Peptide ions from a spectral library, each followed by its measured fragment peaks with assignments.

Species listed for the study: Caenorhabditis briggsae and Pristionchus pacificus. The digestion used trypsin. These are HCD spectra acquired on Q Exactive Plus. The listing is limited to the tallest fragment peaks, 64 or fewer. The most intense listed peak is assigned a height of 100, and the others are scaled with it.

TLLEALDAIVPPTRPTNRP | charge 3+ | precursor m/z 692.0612
143.118 <2%>;
157.134 <10%> <internal-AL-CO>;
185.129 <11%> <internal-AL>;
187.144 <100%> <a2+>;
197.128 <3%> <b2-H2O+>;
199.181 <3%> <internal-LL-CO>;
201.087 <3%> <internal-EA>;
201.124 <2%>;
215.139 <85%> <b2+>;
223.108 <10%>;
226.119 <2%>;
227.176 <3%> <internal-LL>;
243.134 <20%> <internal-LE>;
244.133 <4%> <y4++>;
251.103 <3%>;
272.163 <2%>;
275.209 <5%>;
283.202 <3%>;
300.156 <4%> <internal-ALD>;
310.213 <3%> <b3-H2O+>;
314.171 <18%> <internal-LEA>;
328.223 <17%> <b3+>;
356.219 <2%> <internal-LLE>;
397.209 <5%>;
399.262 <3%>;
415.220 <3%>;
427.257 <4%> <internal-LLEA>;
429.273 <3%> <a4+>;
439.255 <4%> <b4-H2O+>;
457.267 <9%> <b4+>;
500.308 <3%> <a5+>;
509.776 <6%> <y9-NH3++>;
510.291 <10%> <b5-H2O+>;
518.289 <57%> <y9++>;
528.304 <10%> <b5+>;
542.281 <4%>;
553.296 <2%>;
567.823 <28%> <y10++>;
613.323 <3%>;
623.380 <3%> <b6-H2O+>;
624.366 <33%> <y11++>;
641.386 <3%> <b6+>;
655.378 <2%>;
659.883 <53%> <y12++>;
686.387 <2%> <p-NH3+++>;
717.397 <94%> <y13++>;
734.363 <3%>;
739.380 <3%>;
756.413 <2%> <b7+>;
773.940 <62%> <y14++>;
790.408 <4%>;
809.458 <82%> <y15++>;
827.450 <3%> <b8+>;
848.426 <4%>;
854.407 <2%>;
864.977 <6%> <y16-H2O++>;
873.980 <85%> <y16++>;
881.998 <2%>;
905.457 <3%>;
921.508 <2%>;
930.522 <92%> <y17++>;
962.465 <2%>;
1018.547 <7%> <y9-NH3+>;
1035.571 <2%> <y9+>
Assignment confidence: secure, 99%